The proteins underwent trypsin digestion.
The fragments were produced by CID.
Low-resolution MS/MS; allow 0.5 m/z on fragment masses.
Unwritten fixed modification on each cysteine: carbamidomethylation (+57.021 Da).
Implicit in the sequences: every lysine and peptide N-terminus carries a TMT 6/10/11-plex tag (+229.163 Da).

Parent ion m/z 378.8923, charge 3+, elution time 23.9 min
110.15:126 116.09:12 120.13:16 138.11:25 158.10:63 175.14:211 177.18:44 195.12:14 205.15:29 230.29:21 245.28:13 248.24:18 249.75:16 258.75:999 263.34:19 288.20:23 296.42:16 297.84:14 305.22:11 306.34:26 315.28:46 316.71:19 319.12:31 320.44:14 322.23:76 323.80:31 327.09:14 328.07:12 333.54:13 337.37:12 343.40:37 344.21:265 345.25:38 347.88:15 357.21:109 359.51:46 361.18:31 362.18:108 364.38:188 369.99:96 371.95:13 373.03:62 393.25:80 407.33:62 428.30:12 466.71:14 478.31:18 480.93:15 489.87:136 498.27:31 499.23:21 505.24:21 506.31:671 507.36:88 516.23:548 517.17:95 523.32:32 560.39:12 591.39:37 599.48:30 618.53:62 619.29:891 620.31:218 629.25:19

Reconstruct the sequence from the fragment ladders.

With m/z 378.8923 and charge 3+, the precursor has a neutral mass of 1133.655 Da.

Beginning at water plus a proton (19.018), read the y ions from the C-terminus:
y1 175.14: +156.12 = R
y2 322.23: +147.09 = F
y4 516.23: +194.00 = possibly G + H, or P + P (order not shown)
Difference between MH+ and the last y ion: 618.43 = a gap that this step does not resolve

b series, N-terminal end first, starting from the mass of a proton (1.007):
b1 393.25: +392.24 = Y with the terminal +229.16
b2 506.31: +113.06 = L/I
b3 619.29: +112.98 = L/I

Together the steps give YLL<194.00>FR, with each open stretch written as its mass. L stands for leucine or isoleucine, which have the same mass.

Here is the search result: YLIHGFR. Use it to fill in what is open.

HG weighs 194.080, for the gap of 194.00.
Calculated mass 1133.655 Da; observed 1133.655 Da.

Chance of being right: 98%
Fragment ions: 110.15 = imm. H; 158.10 = y1-17; 175.14 = y1; 258.75 = y4^2+; 315.28 = y5^2+; 322.23 = y2; 361.18 = y3-18; 362.18 = y3-17; 369.99 = b4-18^2+; 393.25 = b1; 407.33 = b5^2+; 506.31 = b2; 507.36 = b2 13C; 516.23 = y4; 517.17 = y4 13C; 591.39 = a3; 619.29 = b3; 620.31 = b3 13C